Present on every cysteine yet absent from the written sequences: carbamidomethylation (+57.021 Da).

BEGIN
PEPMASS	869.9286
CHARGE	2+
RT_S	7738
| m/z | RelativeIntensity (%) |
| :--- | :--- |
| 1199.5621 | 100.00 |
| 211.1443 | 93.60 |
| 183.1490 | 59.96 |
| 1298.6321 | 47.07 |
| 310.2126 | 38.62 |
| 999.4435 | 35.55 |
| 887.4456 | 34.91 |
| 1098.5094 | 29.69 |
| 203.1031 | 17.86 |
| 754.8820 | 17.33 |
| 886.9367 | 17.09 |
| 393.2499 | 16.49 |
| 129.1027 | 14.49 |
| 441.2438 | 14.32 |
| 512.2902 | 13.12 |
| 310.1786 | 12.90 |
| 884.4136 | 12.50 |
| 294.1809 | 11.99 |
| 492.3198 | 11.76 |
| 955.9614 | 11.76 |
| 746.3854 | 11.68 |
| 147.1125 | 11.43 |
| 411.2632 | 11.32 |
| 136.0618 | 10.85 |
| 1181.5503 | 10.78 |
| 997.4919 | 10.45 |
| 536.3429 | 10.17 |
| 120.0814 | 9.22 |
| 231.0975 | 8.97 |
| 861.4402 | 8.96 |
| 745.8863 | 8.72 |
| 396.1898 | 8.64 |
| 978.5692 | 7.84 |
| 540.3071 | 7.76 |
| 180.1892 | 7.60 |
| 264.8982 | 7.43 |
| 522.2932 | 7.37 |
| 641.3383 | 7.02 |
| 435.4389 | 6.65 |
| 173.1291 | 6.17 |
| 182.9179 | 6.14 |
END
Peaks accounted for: {"147.1125": "y1", "294.1809": "y2", "441.2438": "y3", "512.2902": "y4", "884.4136": "y7", "999.4435": "y8", "1199.5621": "y10", "754.8820": "y13 2+", "231.0975": "b2", "540.3071": "b5", "641.3383": "b6", "1098.5094": "b10", "1298.6321": "b12", "129.1027": "y1-H2O", "1181.5503": "y10-H2O", "745.8863": "y13-H2O 2+", "746.3854": "y13-NH3 2+", "522.2932": "b5-H2O", "203.1031": "a2", "183.1490": "PL-CO internal", "211.1443": "PL internal", "310.2126": "PLV internal", "411.2632": "PLVT internal", "120.0814": "F immonium"}
Peptide call: TEPLVTVDNEEAFFK
Estimated confidence: 99%
Molecular formula: C79H119N17O27
Precursor error: -2.0 ppm
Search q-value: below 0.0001
Protein match: Ribosomal RNA small subunit methyltransferase A (rsmA, Q932G1)
Position in protein: 214-228
Species: Staphylococcus aureus
Observed mass: 1737.843 Da

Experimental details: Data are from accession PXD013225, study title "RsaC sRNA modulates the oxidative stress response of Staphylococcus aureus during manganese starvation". In terms of species, the sample is from Staphylococcus aureus. Cytoplasmic protein extracts from cells grown 6 h, trypsin digestion, label-free spectral count nanoLC-MS/MS (TripleTOF 5600 or Q Exactive), in triplicate. Sample conditions: material: cytoplasmic proteins; method: label-free nanoLC-MS/MS. Proteolysis: trypsin.